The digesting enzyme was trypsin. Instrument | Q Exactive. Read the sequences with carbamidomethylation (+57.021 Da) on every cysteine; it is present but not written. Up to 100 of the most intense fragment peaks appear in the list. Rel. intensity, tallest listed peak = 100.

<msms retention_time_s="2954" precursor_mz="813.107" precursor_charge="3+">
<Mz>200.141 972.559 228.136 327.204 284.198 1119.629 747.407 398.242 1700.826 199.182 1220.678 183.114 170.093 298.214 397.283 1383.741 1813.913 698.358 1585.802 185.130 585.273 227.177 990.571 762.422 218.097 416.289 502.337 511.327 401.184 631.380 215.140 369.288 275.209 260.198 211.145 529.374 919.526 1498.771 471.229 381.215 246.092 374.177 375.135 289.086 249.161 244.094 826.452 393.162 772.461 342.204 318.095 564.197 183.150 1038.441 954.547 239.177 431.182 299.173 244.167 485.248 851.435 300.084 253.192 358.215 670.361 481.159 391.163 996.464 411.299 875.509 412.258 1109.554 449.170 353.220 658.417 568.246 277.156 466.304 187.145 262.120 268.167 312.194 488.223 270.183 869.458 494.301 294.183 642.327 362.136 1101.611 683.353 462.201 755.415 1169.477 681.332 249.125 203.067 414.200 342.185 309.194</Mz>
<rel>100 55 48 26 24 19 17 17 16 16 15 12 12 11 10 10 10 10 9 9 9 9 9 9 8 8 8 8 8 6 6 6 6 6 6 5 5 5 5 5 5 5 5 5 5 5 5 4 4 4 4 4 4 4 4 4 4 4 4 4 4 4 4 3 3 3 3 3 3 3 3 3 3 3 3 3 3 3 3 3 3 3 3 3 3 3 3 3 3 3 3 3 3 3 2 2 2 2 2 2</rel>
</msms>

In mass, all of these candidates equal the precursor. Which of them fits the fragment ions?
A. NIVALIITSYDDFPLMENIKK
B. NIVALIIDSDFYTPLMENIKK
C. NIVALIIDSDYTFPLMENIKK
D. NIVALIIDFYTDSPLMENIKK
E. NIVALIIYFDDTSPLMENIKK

Option: C; peptide: NIVALIIDSDYTFPLMENIKK.

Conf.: 0.99
Annotation:
a2: 200.14
y8: 972.56
b2: 228.14
b3: 327.20
int. IVA: 284.20
y9: 1119.63
b4: 398.24
y14: 1700.83
int. LI-CO: 199.18
y10: 1220.68
int. ALI: 298.21
int. IVAL: 397.28
y11: 1383.74
y15: 1813.91
int. PLMENI: 698.36
y13: 1585.80
int. AL: 185.13
int. PLMEN: 585.27
int. LI: 227.18
y6: 762.42
y4: 502.34
b5: 511.33
y5: 631.38
y2: 275.21
int. PL: 211.15
y12: 1498.77
int. PLME: 471.23
b4-NH3: 381.22
int. LME: 374.18
int. MEN: 375.14
int. EN: 244.09
int. IID: 342.20
int. DSD: 318.10
int. PL-CO: 183.15
y8-H2O: 954.55
int. IDSD: 431.18
int. DSD-H2O: 300.08
int. FPL: 358.22
int. DSDY: 481.16
int. ALII: 411.30
y7: 875.51
int. LMEN: 488.22
b5-NH3: 494.30
y9-H2O: 1101.61
int. TF: 249.13
int. DS: 203.07
int. PLM: 342.19
b3-H2O: 309.19
Likely interfering peptide: NMFECDKLMYIAFNEIGVLK, charge 3, m/z 812.40; its peaks: b2 246.09, y2 260.20, b3 393.16, y4 416.29, y5 529.37, y6 658.42, y7 772.46, y8 919.53, y9 990.57, b8 1038.44, b9 1169.48